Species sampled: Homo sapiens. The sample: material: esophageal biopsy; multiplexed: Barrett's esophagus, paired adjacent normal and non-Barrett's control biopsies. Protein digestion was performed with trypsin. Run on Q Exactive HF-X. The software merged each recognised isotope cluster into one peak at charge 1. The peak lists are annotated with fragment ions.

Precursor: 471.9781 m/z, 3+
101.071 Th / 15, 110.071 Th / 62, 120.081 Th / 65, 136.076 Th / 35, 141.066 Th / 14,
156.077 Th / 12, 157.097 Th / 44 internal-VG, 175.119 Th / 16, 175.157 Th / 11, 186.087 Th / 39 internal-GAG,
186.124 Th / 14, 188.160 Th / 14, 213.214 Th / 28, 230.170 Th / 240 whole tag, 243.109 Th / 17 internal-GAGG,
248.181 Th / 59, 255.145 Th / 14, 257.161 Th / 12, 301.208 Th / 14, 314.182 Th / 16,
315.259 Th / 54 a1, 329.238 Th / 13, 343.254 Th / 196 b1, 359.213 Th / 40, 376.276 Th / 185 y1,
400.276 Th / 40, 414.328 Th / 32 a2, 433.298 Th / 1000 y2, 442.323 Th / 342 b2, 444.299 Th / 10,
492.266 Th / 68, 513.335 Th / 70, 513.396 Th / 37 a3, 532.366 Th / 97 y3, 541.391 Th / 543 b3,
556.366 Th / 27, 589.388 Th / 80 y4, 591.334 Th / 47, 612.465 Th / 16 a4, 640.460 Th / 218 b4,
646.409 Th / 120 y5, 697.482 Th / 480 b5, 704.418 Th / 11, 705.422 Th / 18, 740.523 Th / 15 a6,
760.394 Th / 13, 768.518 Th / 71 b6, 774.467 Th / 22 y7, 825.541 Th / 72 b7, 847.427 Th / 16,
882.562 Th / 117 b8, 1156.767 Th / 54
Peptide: (+229.16)-LVVVGAGGVGK(+229.16), probability 99%
PTMs: a TMT 6/10/11-plex tag on the N-terminus and a TMT 6/10/11-plex tag on K11
Molecular formula: C59[13C]8H118N14[15N]2O16
Calculated mass: 1412.9121 Da
Share of listed intensity explained: 83%
Bond coverage: 10 of 10
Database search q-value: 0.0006
Order not fixed by the main ion series: none